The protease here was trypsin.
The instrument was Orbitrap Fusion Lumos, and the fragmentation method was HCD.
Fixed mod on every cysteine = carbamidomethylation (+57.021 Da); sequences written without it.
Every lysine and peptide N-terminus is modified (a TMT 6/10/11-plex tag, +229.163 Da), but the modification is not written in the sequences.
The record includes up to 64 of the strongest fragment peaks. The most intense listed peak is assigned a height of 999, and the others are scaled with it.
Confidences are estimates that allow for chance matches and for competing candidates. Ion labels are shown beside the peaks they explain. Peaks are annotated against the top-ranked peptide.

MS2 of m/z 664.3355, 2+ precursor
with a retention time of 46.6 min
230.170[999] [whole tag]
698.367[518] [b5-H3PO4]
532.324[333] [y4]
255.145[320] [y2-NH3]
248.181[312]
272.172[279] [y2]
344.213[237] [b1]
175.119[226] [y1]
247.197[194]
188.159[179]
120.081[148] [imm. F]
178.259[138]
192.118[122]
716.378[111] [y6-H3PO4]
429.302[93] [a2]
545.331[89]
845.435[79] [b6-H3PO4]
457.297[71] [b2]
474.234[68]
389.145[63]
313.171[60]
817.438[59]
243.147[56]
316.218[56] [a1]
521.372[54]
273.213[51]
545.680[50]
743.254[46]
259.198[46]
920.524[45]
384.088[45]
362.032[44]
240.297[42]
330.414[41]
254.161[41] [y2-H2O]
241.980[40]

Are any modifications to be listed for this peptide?
Yes. On the peptide: phosphorylation on S4.

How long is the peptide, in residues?
9 residues in total.

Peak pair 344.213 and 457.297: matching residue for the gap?
That is a gap of 113.084, so it matches leucine or isoleucine (L/I) (residue mass 113.084).

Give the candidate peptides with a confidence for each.
NIGS[+79.9663]DFIPR [99%]

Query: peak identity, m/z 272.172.
At m/z 272.172: y2, corresponding to the last 2 residues (PR), charge 1+.